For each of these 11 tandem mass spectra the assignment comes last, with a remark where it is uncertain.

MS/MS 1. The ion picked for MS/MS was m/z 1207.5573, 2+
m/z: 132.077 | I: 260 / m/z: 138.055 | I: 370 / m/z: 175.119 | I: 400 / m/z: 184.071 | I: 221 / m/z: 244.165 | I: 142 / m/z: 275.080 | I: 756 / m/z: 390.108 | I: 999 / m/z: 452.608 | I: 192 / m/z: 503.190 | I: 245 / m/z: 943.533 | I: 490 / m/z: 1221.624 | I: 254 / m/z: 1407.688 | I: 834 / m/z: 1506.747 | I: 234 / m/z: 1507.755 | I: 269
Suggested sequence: NC[+57.0215]DLFEEVGEYDFQN[-17.0265]ALIVR
P(correct): 0.25
Competing matches: NC[+57.0215]DLFEEVGEYDFQ[-17.0265]NALIVR, probability 0.10
Observed mass: 2413.100 Da
Ion assignments, taking the likeliest candidate: 175.119: y1, 275.080: b2, 390.108: b3, 503.190: b4, 943.533: y8, 1221.624: y10, 1407.688: y12, 1506.747: y13, 1507.755: y13 iso1

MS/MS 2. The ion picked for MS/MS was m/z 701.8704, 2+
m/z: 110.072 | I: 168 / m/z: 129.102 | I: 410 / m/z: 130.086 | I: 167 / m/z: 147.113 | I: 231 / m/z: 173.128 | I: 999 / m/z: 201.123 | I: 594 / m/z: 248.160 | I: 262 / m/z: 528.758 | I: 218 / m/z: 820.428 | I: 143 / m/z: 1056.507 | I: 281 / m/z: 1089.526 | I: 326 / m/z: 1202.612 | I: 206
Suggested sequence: TVIGPDGHKEVTK with a sodium ion in place of a proton (+21.982 Da); the site is not settled
P(correct): 0.90
Observed mass: 1401.726 Da
Ion assignments: 110.072: imm H, 129.102: y1-H2O, 130.086: y1-NH3, 147.113: y1, 173.128: a2, 201.123: b2, 248.160: y2, 528.758: b10++, 820.428: y7, 1056.507: b10, 1089.526: y10, 1202.612: y11

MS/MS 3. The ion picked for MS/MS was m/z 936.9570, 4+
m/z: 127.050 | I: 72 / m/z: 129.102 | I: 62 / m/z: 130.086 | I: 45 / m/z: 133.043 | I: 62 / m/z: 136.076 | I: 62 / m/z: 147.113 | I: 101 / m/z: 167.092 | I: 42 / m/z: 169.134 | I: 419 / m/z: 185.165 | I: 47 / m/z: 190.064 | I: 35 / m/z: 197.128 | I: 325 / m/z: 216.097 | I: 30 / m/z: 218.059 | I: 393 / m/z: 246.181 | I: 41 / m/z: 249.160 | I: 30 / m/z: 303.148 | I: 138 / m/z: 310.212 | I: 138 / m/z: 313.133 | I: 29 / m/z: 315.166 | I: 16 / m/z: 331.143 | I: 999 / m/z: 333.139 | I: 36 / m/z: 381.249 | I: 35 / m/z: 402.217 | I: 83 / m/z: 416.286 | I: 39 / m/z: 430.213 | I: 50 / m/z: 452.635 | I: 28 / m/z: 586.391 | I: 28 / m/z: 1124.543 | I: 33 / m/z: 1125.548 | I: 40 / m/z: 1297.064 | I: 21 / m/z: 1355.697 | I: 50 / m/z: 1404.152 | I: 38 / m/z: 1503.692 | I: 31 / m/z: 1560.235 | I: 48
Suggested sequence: C[+57.0215]GLVPVLAENYETRPGSAC[+57.0215]VDTPEEGYH[+57.0215]AVAVVK
P(correct): 0.25
Competing matches: C[+57.0215]GLVPVLAENYETRPGSAC[+57.0215]VDTPE[+57.0215]EGYHAVAVVK, probability 0.05; C[+57.0215]GLVPVLAENYETRPGSAC[+57.0215]VDTPEE[+57.0215]GYHAVAVVK, probability 0.05
Observed mass: 3743.799 Da
Ion assignments, taking the likeliest candidate: 129.102: y1-H2O, 130.086: y1-NH3, 133.043: a1, 136.076: imm Y, 147.113: y1, 169.134: int VP-CO, 190.064: a2, 197.128: int VP, 216.097: int GSA, 218.059: b2, 246.181: y2, 303.148: a3, 310.212: int LVP, 313.133: b3-H2O, 331.143: b3, 381.249: int PVLA, 402.217: a4, 416.286: y4, 430.213: b4, 586.391: y6, 1355.697: y12, 1503.692: y27++, 1560.235: y28++

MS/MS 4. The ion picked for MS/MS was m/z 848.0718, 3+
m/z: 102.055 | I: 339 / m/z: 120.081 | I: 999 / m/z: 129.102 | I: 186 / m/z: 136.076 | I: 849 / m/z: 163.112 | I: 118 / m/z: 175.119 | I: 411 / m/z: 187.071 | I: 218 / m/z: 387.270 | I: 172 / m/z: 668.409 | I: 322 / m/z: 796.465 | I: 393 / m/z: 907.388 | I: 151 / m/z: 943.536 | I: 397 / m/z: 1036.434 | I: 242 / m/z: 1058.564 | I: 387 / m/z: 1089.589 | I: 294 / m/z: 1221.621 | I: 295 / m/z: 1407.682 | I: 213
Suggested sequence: KNC[+57.0215]DLFEEVGEYDFQN[-17.0265]ALIVR
P(correct): 0.70
Observed mass: 2541.194 Da
Ion assignments: 102.055: imm E, 120.081: imm F, 136.076: imm Y, 175.119: y1, 187.071: int GE, 387.270: y3, 668.409: y6, 796.465: y7, 907.388: b7, 943.536: y8, 1036.434: b8, 1058.564: y9, 1221.621: y10, 1407.682: y12

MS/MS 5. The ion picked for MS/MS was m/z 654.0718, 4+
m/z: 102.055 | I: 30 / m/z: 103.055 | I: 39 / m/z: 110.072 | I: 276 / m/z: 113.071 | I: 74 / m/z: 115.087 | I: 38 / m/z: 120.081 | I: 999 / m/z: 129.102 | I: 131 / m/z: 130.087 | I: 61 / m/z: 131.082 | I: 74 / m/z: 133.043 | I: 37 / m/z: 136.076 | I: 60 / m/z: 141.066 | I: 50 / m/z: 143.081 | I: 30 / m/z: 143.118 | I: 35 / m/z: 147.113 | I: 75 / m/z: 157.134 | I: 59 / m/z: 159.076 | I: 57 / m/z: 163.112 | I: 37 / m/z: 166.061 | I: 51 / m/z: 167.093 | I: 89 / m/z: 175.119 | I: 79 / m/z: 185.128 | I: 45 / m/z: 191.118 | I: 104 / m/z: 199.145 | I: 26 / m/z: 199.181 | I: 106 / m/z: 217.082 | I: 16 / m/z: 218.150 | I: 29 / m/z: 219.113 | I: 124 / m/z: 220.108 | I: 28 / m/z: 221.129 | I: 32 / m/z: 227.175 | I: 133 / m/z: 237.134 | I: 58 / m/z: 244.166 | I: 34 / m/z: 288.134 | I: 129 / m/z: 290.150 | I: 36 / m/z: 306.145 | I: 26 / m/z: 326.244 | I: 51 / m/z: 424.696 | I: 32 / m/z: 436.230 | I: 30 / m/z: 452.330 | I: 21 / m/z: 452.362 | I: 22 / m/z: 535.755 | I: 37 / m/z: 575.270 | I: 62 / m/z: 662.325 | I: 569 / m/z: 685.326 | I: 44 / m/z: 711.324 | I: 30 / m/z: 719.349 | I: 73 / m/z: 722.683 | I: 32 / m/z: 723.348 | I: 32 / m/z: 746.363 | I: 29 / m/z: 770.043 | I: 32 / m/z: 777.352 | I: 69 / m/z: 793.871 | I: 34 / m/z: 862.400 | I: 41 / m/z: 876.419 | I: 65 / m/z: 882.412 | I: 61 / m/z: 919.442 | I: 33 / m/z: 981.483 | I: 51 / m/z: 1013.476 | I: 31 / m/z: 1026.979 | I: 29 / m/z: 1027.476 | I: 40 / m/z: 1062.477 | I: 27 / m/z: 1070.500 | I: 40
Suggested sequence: GTFAALSELHC[+57.0215]DKLH[+57.0215]VDPENFR
P(correct): 0.70
Observed mass: 2612.258 Da
Ion assignments: 102.055: imm E, 110.072: imm H, 115.087: int AA-CO, 120.081: imm F, 131.082: a2, 133.043: imm C(cam), 141.066: b2-H2O, 143.081: int AA, 157.134: int AL-CO, 159.076: b2, 175.119: y1, 185.128: int AL, 191.118: int FA-CO, 217.082: int SE, 219.113: int FA, 288.134: b3-H2O, 290.150: int FAA, 306.145: b3, 436.230: y3, 535.755: y8++, 575.270: y13+++, 662.325: y5, 722.683: y17+++, 746.363: y18+++, 770.043: y19+++, 777.352: y6, 793.871: y12++, 862.400: y13++, 876.419: y7, 1026.979: y16++, 1027.476: y16++ iso1, 1070.500: y8

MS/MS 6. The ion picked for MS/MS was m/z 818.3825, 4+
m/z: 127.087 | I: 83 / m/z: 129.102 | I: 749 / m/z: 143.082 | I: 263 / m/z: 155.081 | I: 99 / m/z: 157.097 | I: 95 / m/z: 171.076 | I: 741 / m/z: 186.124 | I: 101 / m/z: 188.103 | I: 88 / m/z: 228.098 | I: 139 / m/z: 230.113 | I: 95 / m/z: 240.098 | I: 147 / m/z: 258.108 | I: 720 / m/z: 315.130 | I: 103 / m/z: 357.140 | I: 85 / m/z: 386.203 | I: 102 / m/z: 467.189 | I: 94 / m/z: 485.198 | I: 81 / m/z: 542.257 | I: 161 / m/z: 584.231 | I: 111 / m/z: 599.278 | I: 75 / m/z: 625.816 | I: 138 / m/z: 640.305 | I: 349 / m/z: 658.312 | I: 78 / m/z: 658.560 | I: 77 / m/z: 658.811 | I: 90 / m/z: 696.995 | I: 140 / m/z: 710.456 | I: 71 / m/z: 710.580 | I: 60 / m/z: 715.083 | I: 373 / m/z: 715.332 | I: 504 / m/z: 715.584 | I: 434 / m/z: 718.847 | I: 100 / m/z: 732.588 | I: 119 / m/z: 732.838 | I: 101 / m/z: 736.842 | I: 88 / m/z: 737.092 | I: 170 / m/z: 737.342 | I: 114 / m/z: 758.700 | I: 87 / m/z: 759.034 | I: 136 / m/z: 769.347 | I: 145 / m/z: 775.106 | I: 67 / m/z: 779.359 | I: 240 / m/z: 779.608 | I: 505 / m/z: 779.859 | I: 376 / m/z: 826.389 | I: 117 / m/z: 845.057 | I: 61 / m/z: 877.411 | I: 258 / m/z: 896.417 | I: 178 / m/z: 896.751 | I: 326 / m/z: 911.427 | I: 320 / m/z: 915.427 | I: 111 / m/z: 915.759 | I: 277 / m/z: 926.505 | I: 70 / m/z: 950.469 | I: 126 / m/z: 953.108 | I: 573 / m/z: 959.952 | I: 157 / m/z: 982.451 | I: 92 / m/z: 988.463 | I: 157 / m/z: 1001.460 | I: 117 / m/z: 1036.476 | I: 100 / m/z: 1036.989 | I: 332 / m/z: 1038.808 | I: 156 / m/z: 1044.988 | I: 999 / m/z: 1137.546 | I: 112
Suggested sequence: GVP[+15.9949]GSP[+15.9949]GGPGSDGKP[+15.9949]GPP[+15.9949]GSQGESGRP[+15.9949]GPP[+15.9949]GPSGPR
P(correct): 0.25
Observed mass: 3269.501 Da
Ion assignments: 129.102: a2, 157.097: b2, 228.098: int P[+15.9949]GG, 240.098: int P[+15.9949]GS-H2O, 258.108: int P[+15.9949]GS, 315.130: int QGE, 357.140: int PGSD, 485.198: int P[+15.9949]GSP[+15.9949]GG, 542.257: int PGSDGK, 625.816: y13++, 640.305: y20+++, 696.995: y22+++, 718.847: y15++, 758.700: y24+++, 759.034: y24+++ iso1, 779.359: y34++++, 779.608: y34++++ iso1, 779.859: y34++++ iso2, 826.389: y17++, 845.057: y27+++, 877.411: y28+++, 896.417: y29+++, 896.751: y29+++ iso1, 911.427: y19++, 915.427: y30+++, 915.759: y30+++ iso1, 950.469: y10, 953.108: y31+++, 959.952: y20++, 988.463: y21++, 1036.476: y22-NH3++, 1038.808: y34+++, 1044.988: y22++, 1137.546: y24++

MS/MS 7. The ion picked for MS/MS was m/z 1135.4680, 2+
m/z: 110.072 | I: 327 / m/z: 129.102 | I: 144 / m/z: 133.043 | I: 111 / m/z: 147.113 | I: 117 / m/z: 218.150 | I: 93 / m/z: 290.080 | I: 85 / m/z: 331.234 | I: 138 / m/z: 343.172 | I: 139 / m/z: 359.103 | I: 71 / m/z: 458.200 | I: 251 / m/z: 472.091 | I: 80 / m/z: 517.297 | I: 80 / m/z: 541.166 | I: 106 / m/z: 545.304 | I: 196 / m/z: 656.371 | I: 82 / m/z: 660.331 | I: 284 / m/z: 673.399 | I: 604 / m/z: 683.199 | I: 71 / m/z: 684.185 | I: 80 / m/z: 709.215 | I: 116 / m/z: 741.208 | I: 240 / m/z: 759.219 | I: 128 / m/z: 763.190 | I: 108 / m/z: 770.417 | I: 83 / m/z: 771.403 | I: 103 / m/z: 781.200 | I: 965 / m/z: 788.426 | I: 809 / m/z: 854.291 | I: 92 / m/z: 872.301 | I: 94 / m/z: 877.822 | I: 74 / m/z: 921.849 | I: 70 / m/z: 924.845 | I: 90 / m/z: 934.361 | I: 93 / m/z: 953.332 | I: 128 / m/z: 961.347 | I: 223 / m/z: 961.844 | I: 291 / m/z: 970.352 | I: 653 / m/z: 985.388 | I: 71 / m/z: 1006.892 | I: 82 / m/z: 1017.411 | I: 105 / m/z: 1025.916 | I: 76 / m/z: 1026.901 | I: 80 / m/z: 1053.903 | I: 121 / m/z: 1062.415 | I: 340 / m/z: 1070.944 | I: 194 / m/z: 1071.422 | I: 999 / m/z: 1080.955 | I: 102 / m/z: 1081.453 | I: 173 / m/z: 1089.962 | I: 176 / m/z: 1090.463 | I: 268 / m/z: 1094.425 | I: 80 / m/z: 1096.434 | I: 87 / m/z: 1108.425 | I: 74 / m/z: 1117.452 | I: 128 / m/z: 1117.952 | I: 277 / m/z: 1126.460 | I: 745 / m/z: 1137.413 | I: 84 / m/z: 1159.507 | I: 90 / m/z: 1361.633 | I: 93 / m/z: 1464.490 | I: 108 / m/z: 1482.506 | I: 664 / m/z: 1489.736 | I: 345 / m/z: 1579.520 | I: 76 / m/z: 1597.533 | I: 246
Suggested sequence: EC[+57.0215]C[+57.0215]HGDLLEC[+57.0215]ADDRADLAK, carrying a sodium ion in place of a proton (+21.982 Da) at an undetermined site
P(correct): 0.90
Observed mass: 2268.921 Da
Ion assignments: 110.072: imm H, 129.102: y1-H2O, 133.043: imm C(cam), 147.113: y1, 218.150: y2, 290.080: b2, 331.234: y3, 343.172: int DRA, 458.200: int DRAD, 517.297: y5, 656.371: y6-NH3, 673.399: y6, 741.208: b6-H2O, 759.219: b6, 770.417: y7-H2O, 771.403: y7-NH3, 788.426: y7, 854.291: b7-H2O, 872.301: b7, 961.347: b16-H2O++, 961.844: b16-NH3++, 970.352: b16++, 985.388: b8, 1026.901: b17++, 1053.903: b18-NH3++, 1062.415: b18++, 1070.944: y18++, 1126.460: precursor-H2O++, 1464.490: b12-H2O, 1482.506: b12, 1579.520: b13-H2O, 1597.533: b13

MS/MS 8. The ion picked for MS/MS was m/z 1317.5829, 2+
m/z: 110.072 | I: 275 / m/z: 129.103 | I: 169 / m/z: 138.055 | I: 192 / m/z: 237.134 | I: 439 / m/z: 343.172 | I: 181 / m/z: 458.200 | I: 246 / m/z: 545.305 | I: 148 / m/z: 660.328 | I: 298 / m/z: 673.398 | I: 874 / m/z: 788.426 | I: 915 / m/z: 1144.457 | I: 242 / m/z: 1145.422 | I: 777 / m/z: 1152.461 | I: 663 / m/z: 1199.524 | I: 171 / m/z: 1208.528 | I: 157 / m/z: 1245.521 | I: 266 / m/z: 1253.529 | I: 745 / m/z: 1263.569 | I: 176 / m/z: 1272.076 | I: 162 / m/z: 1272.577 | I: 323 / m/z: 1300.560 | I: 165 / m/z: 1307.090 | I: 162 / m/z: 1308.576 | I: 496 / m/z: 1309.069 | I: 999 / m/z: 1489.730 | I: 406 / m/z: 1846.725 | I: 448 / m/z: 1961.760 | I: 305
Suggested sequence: VHKEC[+57.0215]C[+57.0215]HGDLLEC[+57.0215]ADDRADLAK with a sodium ion in place of a proton (+21.982 Da); the site is not settled
P(correct): 0.40
Observed mass: 2633.151 Da
Ion assignments: 110.072: imm H, 129.103: y1-H2O, 237.134: b2, 343.172: int DRA, 458.200: int ADDR, 673.398: y6, 788.426: y7, 1145.422: b9, 1152.461: b19++, 1263.569: y11, 1308.576: precursor-H2O++, 1309.069: precursor-NH3++, 1489.730: y13, 1846.725: b15, 1961.760: b16

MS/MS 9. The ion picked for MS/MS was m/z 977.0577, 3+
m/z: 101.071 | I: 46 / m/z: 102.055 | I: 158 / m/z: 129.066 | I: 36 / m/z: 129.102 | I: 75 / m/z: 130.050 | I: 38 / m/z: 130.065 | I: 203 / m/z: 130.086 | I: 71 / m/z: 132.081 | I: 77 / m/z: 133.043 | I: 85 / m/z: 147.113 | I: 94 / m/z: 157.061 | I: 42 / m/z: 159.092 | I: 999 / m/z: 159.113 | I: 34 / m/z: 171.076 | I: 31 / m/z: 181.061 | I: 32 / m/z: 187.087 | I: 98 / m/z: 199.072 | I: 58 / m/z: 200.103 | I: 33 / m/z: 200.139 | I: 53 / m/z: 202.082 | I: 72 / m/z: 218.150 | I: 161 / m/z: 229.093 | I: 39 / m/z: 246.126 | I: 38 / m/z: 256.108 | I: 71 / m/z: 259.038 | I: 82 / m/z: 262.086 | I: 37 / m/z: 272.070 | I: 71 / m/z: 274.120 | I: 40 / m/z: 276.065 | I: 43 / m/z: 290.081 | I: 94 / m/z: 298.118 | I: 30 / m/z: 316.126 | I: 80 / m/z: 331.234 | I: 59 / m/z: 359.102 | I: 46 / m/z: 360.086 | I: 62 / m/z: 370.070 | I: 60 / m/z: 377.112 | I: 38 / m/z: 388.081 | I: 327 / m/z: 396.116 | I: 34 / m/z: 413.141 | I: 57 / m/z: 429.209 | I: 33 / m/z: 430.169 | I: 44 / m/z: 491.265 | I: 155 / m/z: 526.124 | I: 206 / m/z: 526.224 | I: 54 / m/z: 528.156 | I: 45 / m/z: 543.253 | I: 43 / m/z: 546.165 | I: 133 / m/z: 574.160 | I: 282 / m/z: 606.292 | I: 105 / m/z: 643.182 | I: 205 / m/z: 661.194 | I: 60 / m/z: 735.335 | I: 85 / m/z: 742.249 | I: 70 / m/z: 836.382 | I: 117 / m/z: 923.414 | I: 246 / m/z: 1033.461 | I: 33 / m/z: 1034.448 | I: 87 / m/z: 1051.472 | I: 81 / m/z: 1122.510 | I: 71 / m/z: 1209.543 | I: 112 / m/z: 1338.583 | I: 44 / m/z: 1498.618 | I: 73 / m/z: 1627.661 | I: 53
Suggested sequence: C[+39.9949]DEWSVNSGGNIEC[+57.0215]ESAQSTEDC[+57.0215]IAK
P(correct): 0.75
Observed mass: 2928.151 Da
Ion assignments: 101.071: imm Q, 102.055: imm E, 129.102: y1-H2O, 130.086: y1-NH3, 133.043: imm C(cam), 147.113: y1, 159.092: imm W, 200.103: int AQ, 200.139: y2-H2O, 202.082: int NS, 218.150: y2, 229.093: int GGN, 256.108: int WS-H2O, 259.038: b2, 262.086: int EC[+57.0215]-CO, 272.070: int EC[+57.0215]-H2O, 274.120: int WS, 276.065: int DC[+57.0215], 290.081: int EC[+57.0215], 316.126: int NSGG, 331.234: y3, 359.102: int C[+57.0215]ES-H2O, 360.086: a3, 370.070: b3-H2O, 377.112: int C[+57.0215]ES, 388.081: b3, 491.265: y4, 546.165: a4, 574.160: b4, 606.292: y5, 643.182: b5-H2O, 661.194: b5, 735.335: y6, 742.249: b6-H2O, 836.382: y7, 923.414: y8, 1033.461: y9-H2O, 1034.448: y9-NH3, 1051.472: y9, 1122.510: y10, 1209.543: y11, 1338.583: y12, 1498.618: y13, 1627.661: y14

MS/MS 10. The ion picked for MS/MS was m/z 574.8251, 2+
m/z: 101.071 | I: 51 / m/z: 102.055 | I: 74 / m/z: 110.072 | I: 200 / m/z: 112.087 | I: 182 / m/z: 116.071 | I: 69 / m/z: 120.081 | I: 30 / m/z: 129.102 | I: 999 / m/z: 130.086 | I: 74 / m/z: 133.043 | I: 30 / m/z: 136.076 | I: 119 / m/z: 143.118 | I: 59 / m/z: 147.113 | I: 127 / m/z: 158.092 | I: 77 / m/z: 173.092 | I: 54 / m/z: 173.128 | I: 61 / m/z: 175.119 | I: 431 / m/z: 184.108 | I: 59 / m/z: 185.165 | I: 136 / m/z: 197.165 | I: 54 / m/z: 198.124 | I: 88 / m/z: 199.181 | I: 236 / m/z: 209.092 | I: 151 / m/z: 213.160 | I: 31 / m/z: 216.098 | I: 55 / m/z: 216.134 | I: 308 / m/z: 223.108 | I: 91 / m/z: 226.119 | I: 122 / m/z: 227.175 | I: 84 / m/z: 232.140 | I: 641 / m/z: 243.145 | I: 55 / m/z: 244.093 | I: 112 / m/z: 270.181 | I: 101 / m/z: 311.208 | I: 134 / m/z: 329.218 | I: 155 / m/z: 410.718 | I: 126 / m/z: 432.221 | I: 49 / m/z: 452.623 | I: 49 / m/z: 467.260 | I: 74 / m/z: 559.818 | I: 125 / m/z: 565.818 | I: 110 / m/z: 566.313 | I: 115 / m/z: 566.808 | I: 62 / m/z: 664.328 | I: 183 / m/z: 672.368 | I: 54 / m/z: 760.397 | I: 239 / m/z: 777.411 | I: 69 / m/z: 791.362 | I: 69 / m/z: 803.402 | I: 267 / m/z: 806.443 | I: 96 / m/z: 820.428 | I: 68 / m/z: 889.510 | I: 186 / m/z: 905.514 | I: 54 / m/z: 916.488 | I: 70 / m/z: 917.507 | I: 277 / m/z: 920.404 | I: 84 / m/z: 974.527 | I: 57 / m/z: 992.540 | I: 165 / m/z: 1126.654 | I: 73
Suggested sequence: SKLPGIVAEGR + a sodium ion in place of a proton (+21.982 Da) (site open)
P(correct): 0.40
Observed mass: 1147.636 Da
Ion assignments: 112.087: imm R-NH3, 158.092: y1-NH3, 175.119: y1, 198.124: b2-H2O, 216.134: b2, 232.140: y2, 270.181: int GIV, 311.208: b3-H2O, 329.218: b3, 410.718: y8++, 467.260: y9++, 565.818: precursor-H2O++, 566.313: precursor-NH3++, 803.402: y8-NH3, 820.428: y8, 889.510: a9, 916.488: y9-NH3, 917.507: b9, 974.527: b10

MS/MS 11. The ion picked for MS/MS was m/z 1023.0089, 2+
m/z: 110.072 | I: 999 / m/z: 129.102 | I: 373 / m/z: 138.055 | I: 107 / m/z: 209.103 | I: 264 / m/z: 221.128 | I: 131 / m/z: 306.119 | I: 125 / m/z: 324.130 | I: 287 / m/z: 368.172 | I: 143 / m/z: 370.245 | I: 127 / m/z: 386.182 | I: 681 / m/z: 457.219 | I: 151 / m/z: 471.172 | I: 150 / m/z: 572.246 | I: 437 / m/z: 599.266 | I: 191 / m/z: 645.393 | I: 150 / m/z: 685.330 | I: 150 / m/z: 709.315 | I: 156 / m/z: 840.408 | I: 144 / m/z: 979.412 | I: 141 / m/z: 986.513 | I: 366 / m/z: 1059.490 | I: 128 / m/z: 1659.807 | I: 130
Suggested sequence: TFHADIC[+57.0215]TLPEDEKQIK
P(correct): 0.90
Molecular formula: C89H141N23O30S
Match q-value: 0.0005
Source protein: Albumin (ALB, P35747)
Observed mass: 2044.003 Da
Ion assignments: 110.072: imm H, 129.102: y1-H2O, 209.103: int HA, 221.128: a2, 324.130: int HAD, 368.172: b3-H2O, 370.245: y3-H2O, 386.182: b3, 457.219: b4, 471.172: int PEDE, 572.246: b5, 599.266: int PEDEK, 645.393: y5, 685.330: b6, 986.513: y8, 1059.490: b9

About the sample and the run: Species sampled: Equus caballus. Synovial fluid treated with hyaluronidase and filtered; native or ProteoMiner-depleted; trypsin (plus Lys-C for depleted) digestion; nanoLC Q Exactive, 60, 90 or 120 min gradients. Enzyme used for proteolysis: trypsin. Which instrument? Q Exactive.